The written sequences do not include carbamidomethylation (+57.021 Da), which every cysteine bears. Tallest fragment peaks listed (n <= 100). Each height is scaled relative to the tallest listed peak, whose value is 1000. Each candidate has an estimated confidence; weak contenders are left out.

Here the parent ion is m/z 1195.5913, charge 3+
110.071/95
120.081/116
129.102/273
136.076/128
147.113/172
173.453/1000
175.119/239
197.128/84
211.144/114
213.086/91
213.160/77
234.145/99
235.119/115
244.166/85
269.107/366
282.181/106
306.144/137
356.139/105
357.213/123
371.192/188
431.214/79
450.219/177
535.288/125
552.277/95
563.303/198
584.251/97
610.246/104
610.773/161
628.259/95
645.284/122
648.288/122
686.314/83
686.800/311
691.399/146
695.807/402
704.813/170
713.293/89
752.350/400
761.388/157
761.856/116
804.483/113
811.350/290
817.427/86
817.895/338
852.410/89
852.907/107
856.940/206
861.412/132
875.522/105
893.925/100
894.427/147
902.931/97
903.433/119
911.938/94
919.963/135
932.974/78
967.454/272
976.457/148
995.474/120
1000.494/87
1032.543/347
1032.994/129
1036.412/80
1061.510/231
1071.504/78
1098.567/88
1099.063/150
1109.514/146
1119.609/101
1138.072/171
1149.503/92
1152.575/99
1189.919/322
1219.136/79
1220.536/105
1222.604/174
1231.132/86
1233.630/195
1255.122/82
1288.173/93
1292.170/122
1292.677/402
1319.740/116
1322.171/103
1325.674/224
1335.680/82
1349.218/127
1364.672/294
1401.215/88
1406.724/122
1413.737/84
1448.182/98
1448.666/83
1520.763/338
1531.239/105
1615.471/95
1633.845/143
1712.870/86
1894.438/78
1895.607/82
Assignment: MHSLDEAHDIASTILSTEIGVMDNEALKLDTSK
ID confidence: 99%
Modified residues: none; Mass error: +3.8 ppm; Backbone bonds with an ion: 24 of 32; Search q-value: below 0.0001; From protein: S-ribosylhomocysteine lyase (luxS, A0AA86AN91); Organism: Sulfurospirillum multivorans
Assigned peaks:
- y1, 147.113
- y2, 234.145
- y4, 450.219
- y5, 563.303
- y6, 691.399
- y7, 804.483
- y8, 875.522
- y11, 1233.630
- y12, 1364.672
- y14, 1520.763
- y15, 1633.845
- y15++, 817.427
- y26++, 1401.215
- b2, 269.107
- b3, 356.139
- b5, 584.251
- b6, 713.293
- b9, 1036.412
- b10, 1149.503
- b11, 1220.536
- b11++, 610.773
- b13++, 704.813
- b15++, 817.895
- b16++, 861.412
- b17++, 911.938
- b18++, 976.457
- b19++, 1032.994
- b20++, 1061.510
- y1-H2O, 129.102
- b12-H2O++, 645.284
- b13-H2O++, 695.807
- b14-H2O++, 752.350
- b16-H2O++, 852.410
- b17-H2O++, 902.931
- b18-H2O++, 967.454
- precursor-NH3+++, 1189.919
- int. KLD, 357.213
- int. LSTE, 431.214
- imm. H, 110.071
- b16-H2O++ isotope, 852.907
- b17-H2O++ isotope, 903.433

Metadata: The study's record names Sulfurospirillum multivorans and Sulfurospirillum cavolei NBRC 109482. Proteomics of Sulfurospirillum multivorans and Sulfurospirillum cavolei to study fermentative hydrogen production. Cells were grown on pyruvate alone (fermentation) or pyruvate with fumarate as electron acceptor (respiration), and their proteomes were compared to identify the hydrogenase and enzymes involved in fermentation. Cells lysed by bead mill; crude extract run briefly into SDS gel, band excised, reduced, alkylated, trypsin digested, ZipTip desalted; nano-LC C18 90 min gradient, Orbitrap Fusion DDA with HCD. Conditions of this sample: material: cells; extract: crude extract, short SDS gel cleanup. Enzyme: trypsin. Data were collected with HCD fragmentation on Orbitrap Fusion.